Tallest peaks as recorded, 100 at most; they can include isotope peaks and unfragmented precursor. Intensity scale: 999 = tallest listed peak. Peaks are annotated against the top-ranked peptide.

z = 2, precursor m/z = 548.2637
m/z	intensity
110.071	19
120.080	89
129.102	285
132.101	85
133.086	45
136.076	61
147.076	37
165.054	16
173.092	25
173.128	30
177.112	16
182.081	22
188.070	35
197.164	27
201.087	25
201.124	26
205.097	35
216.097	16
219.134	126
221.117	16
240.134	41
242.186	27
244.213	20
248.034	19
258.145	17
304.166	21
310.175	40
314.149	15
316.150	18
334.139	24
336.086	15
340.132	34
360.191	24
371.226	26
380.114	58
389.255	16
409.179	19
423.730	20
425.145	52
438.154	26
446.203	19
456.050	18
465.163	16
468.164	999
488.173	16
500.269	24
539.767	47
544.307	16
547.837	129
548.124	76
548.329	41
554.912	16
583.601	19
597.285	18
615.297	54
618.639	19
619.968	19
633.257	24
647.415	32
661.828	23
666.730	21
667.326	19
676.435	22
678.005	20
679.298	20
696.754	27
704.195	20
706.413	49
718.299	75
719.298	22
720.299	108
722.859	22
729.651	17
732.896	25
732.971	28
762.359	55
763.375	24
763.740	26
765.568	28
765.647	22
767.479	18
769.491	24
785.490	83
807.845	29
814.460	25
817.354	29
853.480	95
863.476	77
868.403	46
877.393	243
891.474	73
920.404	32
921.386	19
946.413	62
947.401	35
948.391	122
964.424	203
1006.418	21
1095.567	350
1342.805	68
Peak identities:
mz,ion
132.101,y1
219.134,y2
258.145,b2
371.226,b3
500.269,b4
615.297,b5
762.359,b6
877.393,b7
964.424,b8
201.124,y2-18
316.150,y3-18
240.134,b2-18
597.285,b5-18
946.413,b8-18
947.401,b8-17
465.163,internal-DFDS
120.080,F immonium
Peptide: KEIEDFDSL (confidence 99%)
Elemental formula: C48H74N10O19
Error: -0.3 ppm
Explained intensity: 21%
Backbone bonds with an ion: 7 of 8
Protein match: Ran GTPase-activating protein 1 (RANGAP1, P46060)
Location: 43-51
Taxon: Homo sapiens
Neutral mass: 1094.513 Da

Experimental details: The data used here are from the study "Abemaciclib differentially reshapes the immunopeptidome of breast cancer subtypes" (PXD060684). Sample from Homo sapiens. The study examines how the CDK4/6 inhibitor abemaciclib remodels the MHC class I immunopeptidome of breast cancer cells. This dataset covers HR+ CAMA-1 cells treated with abemaciclib or DMSO vehicle, with MHC-I associated peptides analysed by label-free LC-MS/MS. Sample conditions: strain: CAMA-1; material: cell line; health: breast adenocarcinoma (HR+); treatment: abemaciclib. Protease: none. Instrument | LTQ FT.